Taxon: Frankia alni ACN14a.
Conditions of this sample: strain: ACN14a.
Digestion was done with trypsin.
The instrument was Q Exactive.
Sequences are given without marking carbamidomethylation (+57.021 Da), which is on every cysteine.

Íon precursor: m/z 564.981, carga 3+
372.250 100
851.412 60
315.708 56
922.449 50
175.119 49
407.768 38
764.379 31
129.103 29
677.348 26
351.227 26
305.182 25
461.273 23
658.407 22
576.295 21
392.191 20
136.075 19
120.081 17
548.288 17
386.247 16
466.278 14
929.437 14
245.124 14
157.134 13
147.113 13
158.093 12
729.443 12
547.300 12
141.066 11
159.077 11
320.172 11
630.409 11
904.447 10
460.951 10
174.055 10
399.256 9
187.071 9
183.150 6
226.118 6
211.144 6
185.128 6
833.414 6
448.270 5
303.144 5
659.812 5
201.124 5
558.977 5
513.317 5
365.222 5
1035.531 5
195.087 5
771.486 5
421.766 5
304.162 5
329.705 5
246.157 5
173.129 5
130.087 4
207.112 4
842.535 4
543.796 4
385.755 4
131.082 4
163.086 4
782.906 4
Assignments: 147.113 -> y1, 305.182 -> y3, 461.273 -> y5, 576.295 -> y6, 677.348 -> y7, 764.379 -> y8, 851.412 -> y9, 922.449 -> y10, 1035.531 -> y11, 320.172 -> b2, 448.270 -> b3, 658.407 -> b5, 329.705 -> b5^2, 771.486 -> b6, 386.247 -> b6^2, 842.535 -> b7, 421.766 -> b7^2, 129.103 -> y1-H2O, 130.087 -> y1-NH3, 904.447 -> y10-H2O, 303.144 -> b2-NH3, 630.409 -> a5, 558.977 -> p-H2O^3, 136.075 -> Y immonium
Best match: YRKPLLASSTDGVGTK (99%)
Modifications: none
Monoisotopic mass: 1691.9206 Da
Intensity explained: 42%
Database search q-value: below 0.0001
Source protein: Phosphoribosylformylglycinamidine cyclo-ligase (purM, Q0RUD2)
Location: 70-85
Species: Frankia alni
Order taken from the database: Y1-R2, P4-L5, G12-V13, G14-T15